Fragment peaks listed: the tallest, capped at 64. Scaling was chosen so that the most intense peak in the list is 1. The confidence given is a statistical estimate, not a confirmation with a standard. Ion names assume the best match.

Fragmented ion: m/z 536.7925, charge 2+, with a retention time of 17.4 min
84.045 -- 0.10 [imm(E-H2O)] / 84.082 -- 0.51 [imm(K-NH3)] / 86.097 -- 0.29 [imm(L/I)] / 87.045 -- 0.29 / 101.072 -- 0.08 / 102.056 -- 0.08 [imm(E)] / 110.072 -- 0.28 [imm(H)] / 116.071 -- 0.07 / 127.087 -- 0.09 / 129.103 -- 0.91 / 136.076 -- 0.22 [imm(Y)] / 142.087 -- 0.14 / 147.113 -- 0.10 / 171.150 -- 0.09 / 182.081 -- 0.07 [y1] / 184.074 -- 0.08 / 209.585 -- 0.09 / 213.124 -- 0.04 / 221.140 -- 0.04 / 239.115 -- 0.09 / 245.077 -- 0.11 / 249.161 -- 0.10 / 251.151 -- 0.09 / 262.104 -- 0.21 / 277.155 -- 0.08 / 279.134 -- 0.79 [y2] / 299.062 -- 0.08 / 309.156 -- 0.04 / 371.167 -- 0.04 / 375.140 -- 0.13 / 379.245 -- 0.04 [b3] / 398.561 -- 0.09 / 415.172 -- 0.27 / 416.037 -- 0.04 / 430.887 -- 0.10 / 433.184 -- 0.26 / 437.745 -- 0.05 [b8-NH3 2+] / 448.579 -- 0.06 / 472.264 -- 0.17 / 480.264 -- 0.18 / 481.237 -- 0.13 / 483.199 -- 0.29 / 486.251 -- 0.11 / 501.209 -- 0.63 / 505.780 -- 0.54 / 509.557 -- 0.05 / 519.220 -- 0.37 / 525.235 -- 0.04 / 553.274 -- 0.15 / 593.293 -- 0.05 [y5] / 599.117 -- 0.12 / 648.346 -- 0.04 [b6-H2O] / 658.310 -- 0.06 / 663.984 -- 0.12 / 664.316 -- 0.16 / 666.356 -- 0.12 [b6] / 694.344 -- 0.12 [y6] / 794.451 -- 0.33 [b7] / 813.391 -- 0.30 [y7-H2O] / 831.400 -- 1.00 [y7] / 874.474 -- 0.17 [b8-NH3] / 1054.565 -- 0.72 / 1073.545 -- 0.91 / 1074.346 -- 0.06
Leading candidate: KIHTGEKPY (prob. 50%); KLHTGEKPY (prob. 50%)
Leucine and isoleucine cannot be told apart here.
Observed mass: 1071.570 Da

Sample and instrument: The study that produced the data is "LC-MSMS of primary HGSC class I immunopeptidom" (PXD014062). Species of origin: Homo sapiens. Experimental condition: material: ovarian tumor tissue; clinical group: high-grade serous ovarian carcinoma; extract: MHC class I immunoprecipitated peptides (W6/32). Proteolytic digestion was not part of the sample preparation. Instrument used: Q Exactive HF.